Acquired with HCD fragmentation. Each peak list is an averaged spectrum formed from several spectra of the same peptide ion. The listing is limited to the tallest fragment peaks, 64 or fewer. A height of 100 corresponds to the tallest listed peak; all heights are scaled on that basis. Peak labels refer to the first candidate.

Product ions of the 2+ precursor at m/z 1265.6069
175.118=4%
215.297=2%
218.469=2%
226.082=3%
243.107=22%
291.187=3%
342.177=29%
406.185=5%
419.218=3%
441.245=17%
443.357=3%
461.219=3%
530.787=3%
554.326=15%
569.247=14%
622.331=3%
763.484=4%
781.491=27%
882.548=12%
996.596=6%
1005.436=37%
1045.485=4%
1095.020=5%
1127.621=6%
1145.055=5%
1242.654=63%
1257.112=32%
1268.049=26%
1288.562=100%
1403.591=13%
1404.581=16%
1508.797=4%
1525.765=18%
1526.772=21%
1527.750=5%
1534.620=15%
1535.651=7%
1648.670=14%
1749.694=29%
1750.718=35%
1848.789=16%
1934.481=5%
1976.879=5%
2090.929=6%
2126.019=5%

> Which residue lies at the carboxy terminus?
R, arginine.

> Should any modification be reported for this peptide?
Yes. Present: carbamidomethylation on C20.

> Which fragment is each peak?
y1 = 175.12, y3 = 406.19, y4 = 569.25, y8 = 1005.44, y11 = 1288.56, y12 = 1403.59, y13 = 1534.62, y14 = 1648.67, y16 = 1848.79, y17 = 1976.88, y18²⁺ = 1045.49, y19²⁺ = 1095.02, b2 = 243.11, b3 = 342.18, b4 = 441.25, b5 = 554.33, b7 = 781.49, b8 = 882.55, b10 = 1127.62, b11 = 1242.65, b14 = 1525.77, b2-NH3 = 226.08, b7-H2O = 763.48, y12 M+1 = 1404.58, b14 M+1 = 1526.77

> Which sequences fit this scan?
NQVVLKVTNMDPADTATYYC[+57.0215]AR
Conf.: secure, 99%

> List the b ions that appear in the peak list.
b2, b3, b4, b5, b7, b8, b10, b11 and b14.

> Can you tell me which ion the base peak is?
Peak at m/z 1288.562, assigned y11: the last 11 residues (PADTATYYCAR), charge 1+.

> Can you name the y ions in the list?
y1, y3, y4, y8, y11, y12, y13, y14, y16, y17, y18 and y19.